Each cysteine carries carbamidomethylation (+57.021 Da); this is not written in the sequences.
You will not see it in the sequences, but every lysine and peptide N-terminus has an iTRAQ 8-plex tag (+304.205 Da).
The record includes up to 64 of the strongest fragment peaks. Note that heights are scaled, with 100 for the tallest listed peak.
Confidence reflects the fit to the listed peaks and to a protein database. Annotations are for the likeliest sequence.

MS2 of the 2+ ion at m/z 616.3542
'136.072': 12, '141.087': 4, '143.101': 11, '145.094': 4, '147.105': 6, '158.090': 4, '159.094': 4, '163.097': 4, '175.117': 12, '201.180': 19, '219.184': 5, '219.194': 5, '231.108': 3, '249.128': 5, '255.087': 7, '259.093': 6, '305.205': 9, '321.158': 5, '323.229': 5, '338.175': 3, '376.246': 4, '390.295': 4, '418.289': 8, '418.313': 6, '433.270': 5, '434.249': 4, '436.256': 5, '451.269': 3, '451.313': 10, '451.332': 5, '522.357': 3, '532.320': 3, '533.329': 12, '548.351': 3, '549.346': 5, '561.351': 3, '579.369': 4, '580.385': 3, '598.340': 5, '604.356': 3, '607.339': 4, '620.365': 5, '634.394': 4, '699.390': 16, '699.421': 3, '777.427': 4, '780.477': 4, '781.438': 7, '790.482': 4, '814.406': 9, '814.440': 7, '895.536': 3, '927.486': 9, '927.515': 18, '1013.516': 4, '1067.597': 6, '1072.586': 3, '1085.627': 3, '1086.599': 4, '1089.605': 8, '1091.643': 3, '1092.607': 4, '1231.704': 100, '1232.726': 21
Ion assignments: y1 at 175.117, y3 at 451.269, y4 at 598.340, y5 at 699.390, y6 at 814.406, b1 at 418.289, b2 at 533.329, b4 at 781.438, y1-NH3 at 158.090, y2-NH3 at 321.158, a1 at 390.295, parent-H2O^2 at 607.339, parent at 1231.704
Shortlist:
  IDTFIYR | 99%
Calculated monoisotopic mass: 1230.6915 Da
Precursor mass error: +1.9 ppm
Bonds covered: 5 of 6
Neutral mass: 1230.694 Da
Residues whose order the peaks leave open: I5-Y6

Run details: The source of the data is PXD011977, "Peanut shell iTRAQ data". The analysed material came from Arachis hypogaea. Recorded for this sample: run type: fraction series; material: shell; extract: high-pH reversed-phase peptide fraction; itraq channels: mixed treatment conditions. Proteolysis was carried out with trypsin. Run on TripleTOF 5600.